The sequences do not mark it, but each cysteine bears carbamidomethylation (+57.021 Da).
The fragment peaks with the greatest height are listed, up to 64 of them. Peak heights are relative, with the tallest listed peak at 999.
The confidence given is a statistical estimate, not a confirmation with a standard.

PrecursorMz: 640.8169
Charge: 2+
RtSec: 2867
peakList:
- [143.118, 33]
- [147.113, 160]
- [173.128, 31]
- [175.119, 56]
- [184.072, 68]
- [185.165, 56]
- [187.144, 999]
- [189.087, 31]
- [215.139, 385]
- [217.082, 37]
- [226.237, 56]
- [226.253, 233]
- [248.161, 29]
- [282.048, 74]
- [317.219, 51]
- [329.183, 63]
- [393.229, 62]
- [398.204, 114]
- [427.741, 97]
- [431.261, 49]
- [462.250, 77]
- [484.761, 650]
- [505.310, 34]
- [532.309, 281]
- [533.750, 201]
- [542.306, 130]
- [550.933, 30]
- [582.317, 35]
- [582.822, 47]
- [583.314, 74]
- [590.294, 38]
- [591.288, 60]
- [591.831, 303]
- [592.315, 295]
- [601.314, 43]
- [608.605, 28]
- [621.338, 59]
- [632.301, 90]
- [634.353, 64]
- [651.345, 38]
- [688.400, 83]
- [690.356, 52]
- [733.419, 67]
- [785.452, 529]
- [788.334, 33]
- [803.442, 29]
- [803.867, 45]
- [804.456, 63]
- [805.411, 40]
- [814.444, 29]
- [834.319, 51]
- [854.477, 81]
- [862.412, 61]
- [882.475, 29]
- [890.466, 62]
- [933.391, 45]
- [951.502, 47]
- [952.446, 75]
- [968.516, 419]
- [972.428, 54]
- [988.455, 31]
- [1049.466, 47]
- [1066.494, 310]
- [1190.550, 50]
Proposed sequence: TINS[+79.9663]PGVTNGLK
Estimated confidence: 0.99
Molecular formula: C51H90N15O21P
Theoretical neutral mass: 1279.6173 Da
Precursor mass error: +1.5 ppm
Intensity explained: 68%
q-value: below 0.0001
Precursor neutral mass: 1279.619 Da
Annotated peaks: 147.113: y1, 187.144: a2, 215.139: b2, 282.048: NS[+79.9663] internal, 317.219: y3, 329.183: b3, 393.229: y8(2+), 398.204: b4-H3PO4, 427.741: y9-H3PO4(2+), 431.261: y4, 484.761: y10-H3PO4(2+), 532.309: y5, 533.750: y10(2+), 590.294: y11(2+), 591.831: precursor-H3PO4(2+), 632.301: precursor-NH3(2+), 651.345: b7-H3PO4, 688.400: y7, 785.452: y8, 854.477: y9-H3PO4, 952.446: y9, 968.516: y10-H3PO4, 1049.466: y10-NH3, 1066.494: y10

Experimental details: Sample source (organism): Arabidopsis thaliana. Experimental condition: strain: Col-0; genotype: wild type; material: root; treatment: abscisic acid (ABA); dose: 50 µM; time: 0 min; extract: phosphopeptide enrichment (HAMMOC). The proteins had been digested by trypsin. The measurements used Q Exactive as the mass spectrometer and HCD for fragmentation.